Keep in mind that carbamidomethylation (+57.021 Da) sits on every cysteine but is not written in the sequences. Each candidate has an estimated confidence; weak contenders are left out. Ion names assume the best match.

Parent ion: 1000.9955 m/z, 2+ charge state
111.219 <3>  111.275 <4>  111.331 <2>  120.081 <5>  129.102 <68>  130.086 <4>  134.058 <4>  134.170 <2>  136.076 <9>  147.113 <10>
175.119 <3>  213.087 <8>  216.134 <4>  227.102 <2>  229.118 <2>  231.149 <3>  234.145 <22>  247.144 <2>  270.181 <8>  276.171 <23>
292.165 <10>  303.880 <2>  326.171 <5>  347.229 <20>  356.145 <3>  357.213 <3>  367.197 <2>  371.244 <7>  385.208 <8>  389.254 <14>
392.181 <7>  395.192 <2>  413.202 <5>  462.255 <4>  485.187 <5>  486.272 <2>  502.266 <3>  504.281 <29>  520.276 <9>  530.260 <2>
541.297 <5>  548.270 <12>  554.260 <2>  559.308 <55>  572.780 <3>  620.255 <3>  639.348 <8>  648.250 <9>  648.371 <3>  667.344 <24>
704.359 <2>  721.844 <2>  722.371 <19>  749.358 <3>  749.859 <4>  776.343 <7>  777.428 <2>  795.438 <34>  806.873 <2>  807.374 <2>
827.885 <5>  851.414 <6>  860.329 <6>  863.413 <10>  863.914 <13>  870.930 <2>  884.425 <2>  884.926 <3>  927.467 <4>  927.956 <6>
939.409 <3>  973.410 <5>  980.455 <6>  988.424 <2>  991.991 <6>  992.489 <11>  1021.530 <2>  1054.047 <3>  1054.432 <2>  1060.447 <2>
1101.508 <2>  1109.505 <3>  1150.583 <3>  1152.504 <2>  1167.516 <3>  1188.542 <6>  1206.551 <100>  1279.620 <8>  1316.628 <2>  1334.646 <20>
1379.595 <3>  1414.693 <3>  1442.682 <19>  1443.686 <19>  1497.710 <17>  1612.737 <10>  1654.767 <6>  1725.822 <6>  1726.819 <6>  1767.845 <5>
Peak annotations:
y1 +K: 147.113
y2 +S: 234.145
y3 +L: 347.229
y4 +D: 462.255
y5 +P: 559.308
y6 +Y: 722.371
y7 +E: 851.414
y8 +E: 980.455
y9 +E: 1109.505
y10 +P: 1206.551
y11 +K: 1334.646
y12 +Y: 1497.710
y12^2: 749.358
y13 +N(+0.98): 1612.737
y13^2: 806.873
y14 +L: 1725.822
y14^2: 863.413
y15^2 +K: 927.467
b2 +FK: 276.171
b3 +L: 389.254
b4 +N(+0.98): 504.281
b5 +Y: 667.344
b6 +K: 795.438
b8 +PE: 1021.530
b9 +E: 1150.583
b10 +E: 1279.620
b11 +Y: 1442.682
b11^2: 721.844
b13 +PD: 1654.767
b13^2: 827.885
b14 +L: 1767.845
b14^2: 884.425
y1-H2O: 129.102
y1-NH3: 130.086
y2-H2O: 216.134
y5-H2O: 541.297
y6-H2O: 704.359
y10-H2O: 1188.542
y11-H2O: 1316.628
b3-H2O: 371.244
b4-H2O: 486.272
b6-H2O: 777.428
b8-H2O^2: 502.266
a5: 639.348
a11: 1414.693
parent-H2O^2: 991.991
parent-NH3^2: 992.489
internal PD: 213.087
internal PE: 227.102
internal LN(+0.98): 229.118
internal YK: 292.165
internal PDL: 326.171
internal PEE: 356.145
internal KLN(+0.98): 357.213
internal LN(+0.98)Y: 392.181
internal PDLS: 413.202
internal PEEE: 485.187
internal KLN(+0.98)Y: 520.276
internal PEEEY: 648.250
F immonium: 120.081
Y immonium: 136.076
y12^2+i: 749.859
y13^2+i: 807.374
y14^2+i: 863.914
b14^2+i: 884.926
b11+i: 1443.686
y14+i: 1726.819
Ranking: {"FKLN(+0.98)YKPEEEYPDLSK": 0.99}
Molecular formula: C93H137N19O30
Calculated mass: 1999.9779 Da
Backbone bonds with an ion: 15 of 15
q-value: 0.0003
Species: Homo sapiens

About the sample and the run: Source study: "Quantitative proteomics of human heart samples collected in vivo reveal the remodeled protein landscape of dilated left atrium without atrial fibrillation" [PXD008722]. Origin (species): Homo sapiens. Experimental condition: material: right atrium biopsy; clinical group: mitral valve regurgitation; fraction: 9. Enzymatic digestion was performed using trypsin. MS2 spectra: HCD, acquired on Q Exactive.